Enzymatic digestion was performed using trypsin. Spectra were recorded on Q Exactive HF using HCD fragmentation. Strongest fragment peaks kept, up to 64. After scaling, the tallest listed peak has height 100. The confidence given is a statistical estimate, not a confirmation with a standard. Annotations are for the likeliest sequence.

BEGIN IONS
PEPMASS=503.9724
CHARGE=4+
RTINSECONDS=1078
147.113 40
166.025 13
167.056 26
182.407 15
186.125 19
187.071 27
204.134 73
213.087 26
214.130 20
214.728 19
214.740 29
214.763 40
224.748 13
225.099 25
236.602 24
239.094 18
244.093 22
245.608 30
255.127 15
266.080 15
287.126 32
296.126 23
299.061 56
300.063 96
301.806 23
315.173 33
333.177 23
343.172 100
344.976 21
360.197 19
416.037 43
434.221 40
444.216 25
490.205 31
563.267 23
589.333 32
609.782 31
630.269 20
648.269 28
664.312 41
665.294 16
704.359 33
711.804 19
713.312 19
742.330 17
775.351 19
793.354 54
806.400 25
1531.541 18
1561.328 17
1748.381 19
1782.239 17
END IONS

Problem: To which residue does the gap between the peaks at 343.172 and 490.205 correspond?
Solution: A gap of 147.033 fits methionine (M) with oxidation, residue mass 147.035.

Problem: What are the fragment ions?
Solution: 147.113 (y1), 204.134 (y2), 333.177 (y3), 434.221 (y4), 563.267 (y5), 664.312 (y6), 793.354 (y7), 711.804 (y13 2+), 214.130 (b2), 343.172 (b3), 490.205 (b4), 245.608 (b4 2+), 296.126 (b5 2+), 648.269 (b6), 186.125 (y2-H2O), 775.351 (y7-H2O), 609.782 (y11-H2O 2+), 236.602 (b4-H2O 2+), 287.126 (b5-H2O 2+), 630.269 (b6-H2O), 315.173 (a3), 187.071 (internal GE)

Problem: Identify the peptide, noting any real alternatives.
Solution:
1. RGEM(ox)TGEEGEKETETEGK (high, 99%)

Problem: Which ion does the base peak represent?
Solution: The m/z 343.172 peak is b3, meaning the first 3 residues (RGE), charge 1+.